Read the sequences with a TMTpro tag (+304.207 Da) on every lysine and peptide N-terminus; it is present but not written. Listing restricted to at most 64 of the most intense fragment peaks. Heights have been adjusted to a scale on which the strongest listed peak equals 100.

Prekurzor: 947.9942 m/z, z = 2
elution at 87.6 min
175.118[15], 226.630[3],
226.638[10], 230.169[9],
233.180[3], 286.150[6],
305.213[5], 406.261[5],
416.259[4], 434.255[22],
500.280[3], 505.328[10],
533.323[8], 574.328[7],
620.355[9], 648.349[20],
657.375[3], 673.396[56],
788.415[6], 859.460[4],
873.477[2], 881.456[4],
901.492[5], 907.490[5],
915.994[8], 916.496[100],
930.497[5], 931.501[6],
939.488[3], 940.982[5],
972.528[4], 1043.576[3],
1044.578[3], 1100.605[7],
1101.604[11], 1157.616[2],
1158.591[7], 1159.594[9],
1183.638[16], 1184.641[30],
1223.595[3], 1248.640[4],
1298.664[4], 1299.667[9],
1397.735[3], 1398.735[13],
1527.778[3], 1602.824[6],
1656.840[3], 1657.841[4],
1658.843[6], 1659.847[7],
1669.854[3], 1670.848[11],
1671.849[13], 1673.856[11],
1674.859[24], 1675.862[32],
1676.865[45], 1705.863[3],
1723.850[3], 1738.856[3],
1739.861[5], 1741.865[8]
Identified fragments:
175.118 → y1
416.259 → y3
574.328 → y5
673.396 → y6
859.460 → y8
930.497 → y9
1043.576 → y10
1100.605 → y11
434.255 → b1
533.323 → b2
648.349 → b3
286.150 → y2-NH3
500.280 → y4-NH3
1183.638 → y12-CH4SO
1298.664 → y13-CH4SO
1397.735 → y14-CH4SO
901.492 → b6-CH4SO
972.528 → b7-CH4SO
1158.591 → b9-CH4SO
406.261 → a1
505.328 → a2
620.355 → a3
915.994 → p-CH4SO^2
939.488 → p-NH3^2
305.213 → intact tag
931.501 → y9 isotope
1044.578 → y10 isotope
1159.594 → b9-CH4SO isotope
First choice: EVDM[Oxidation]GLAADVGTLQR, firm
Molecular formula: C73[13C]7H136N20[15N]2O28S; Matched intensity: 38%; Bonds covered: 11 of 14; From protein: Delta(3,5)-Delta(2,4)-dienoyl-CoA isomerase, mitochondrial (Ech1, O35459); Organism: Mus musculus; Stretches of unproven order: A8-D9, G11-T12, L13-Q14

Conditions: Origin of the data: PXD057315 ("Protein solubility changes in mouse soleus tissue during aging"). Organism of origin: Mus musculus. Digested with trypsin. Acquisition: HCD on Orbitrap Exploris 480.